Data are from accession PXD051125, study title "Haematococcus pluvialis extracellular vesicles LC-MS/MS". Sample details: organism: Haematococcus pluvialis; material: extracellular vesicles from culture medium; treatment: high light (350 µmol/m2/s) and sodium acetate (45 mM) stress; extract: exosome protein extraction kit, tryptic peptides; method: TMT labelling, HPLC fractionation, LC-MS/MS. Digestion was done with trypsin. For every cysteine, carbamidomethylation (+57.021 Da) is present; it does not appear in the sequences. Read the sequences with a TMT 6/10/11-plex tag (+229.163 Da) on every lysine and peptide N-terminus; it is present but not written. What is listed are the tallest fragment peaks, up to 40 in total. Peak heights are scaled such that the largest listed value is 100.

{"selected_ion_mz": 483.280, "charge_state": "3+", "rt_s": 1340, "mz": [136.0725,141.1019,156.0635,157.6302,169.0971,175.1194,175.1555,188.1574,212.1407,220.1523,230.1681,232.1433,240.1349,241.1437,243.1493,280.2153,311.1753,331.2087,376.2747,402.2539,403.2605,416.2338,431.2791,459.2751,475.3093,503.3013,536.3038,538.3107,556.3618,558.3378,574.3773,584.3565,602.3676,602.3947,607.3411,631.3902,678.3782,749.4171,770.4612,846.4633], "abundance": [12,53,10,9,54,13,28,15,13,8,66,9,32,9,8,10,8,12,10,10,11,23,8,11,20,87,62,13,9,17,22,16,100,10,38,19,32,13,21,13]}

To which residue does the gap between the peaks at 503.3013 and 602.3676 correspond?
Observed 99.0663, residue mass 99.0684, matched to valine (V).

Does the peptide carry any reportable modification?
No reportable modification.

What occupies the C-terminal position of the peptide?
Lysine, i.e. K.

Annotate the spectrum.
376.2747 -> y(1) +K, 536.3038 -> y(2) +C, 607.3411 -> y(3) +A, 678.3782 -> y(4) +A, 749.4171 -> y(5) +A, 846.4633 -> y(6) +P, 402.2539 -> b(2) +TA, 503.3013 -> b(3) +T, 602.3676 -> b(4) +V, 770.4612 -> b(6) +PA, 584.3565 -> b(4)-H2O, 475.3093 -> a(3), 574.3773 -> a(4), 141.1019 -> int(PA-CO), 169.0971 -> int(PA), 240.1349 -> int(PAA), 230.1681 -> intact tag

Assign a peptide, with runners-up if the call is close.
  TATVPAAACK 99%

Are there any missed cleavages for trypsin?
Count: 0.